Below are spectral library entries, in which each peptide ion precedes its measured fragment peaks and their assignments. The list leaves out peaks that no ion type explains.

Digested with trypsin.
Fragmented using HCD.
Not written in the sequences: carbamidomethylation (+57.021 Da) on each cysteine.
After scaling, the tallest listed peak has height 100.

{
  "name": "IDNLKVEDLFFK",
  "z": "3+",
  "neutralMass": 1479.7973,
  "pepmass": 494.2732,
  "ions": {"201.124": [46, "a2"],"229.120": [28, "b2"],"230.078": [80, "DN internal"],"294.180": [70, "y2"],"343.163": [26, "b3"],"441.252": [19, "y3"],"513.292": [25, "y8++"],"554.339": [20, "y4"],"626.855": [20, "y10++"],"669.364": [18, "y5"],"675.861": [13, "y11-NH3++"],"684.367": [52, "y11++"],"798.406": [42, "y6"],"897.475": [100, "y7"],"1025.575": [41, "y8"]}
}
Est. probability: 99%

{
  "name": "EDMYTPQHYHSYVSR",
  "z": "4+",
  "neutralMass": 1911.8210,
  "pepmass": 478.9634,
  "ions": {"158.094": [13, "y1-NH3"],"175.119": [34, "y1"],"198.124": [16, "PQ-CO internal"],"226.120": [21, "PQ internal"],"227.067": [23, "b2-H2O"],"237.124": [57, "YT-CO internal"],"262.149": [14, "y2"],"265.120": [21, "YT internal"],"301.131": [27, "HY internal"],"361.221": [30, "y3"],"425.209": [44, "y10+++"],"425.542": [48, "y10+++ M+1"],"524.281": [23, "y4"],"524.753": [40, "y8++"],"579.780": [24, "y9-H2O++"],"580.274": [38, "y9-NH3++"],"611.315": [66, "y5"],"637.306": [100, "y10++"],"663.303": [15, "PQHYH internal"],"687.833": [32, "y11++"],"748.375": [38, "y6"],"911.436": [47, "y7"],"1048.504": [27, "y8"]}
}
Est. probability: 99%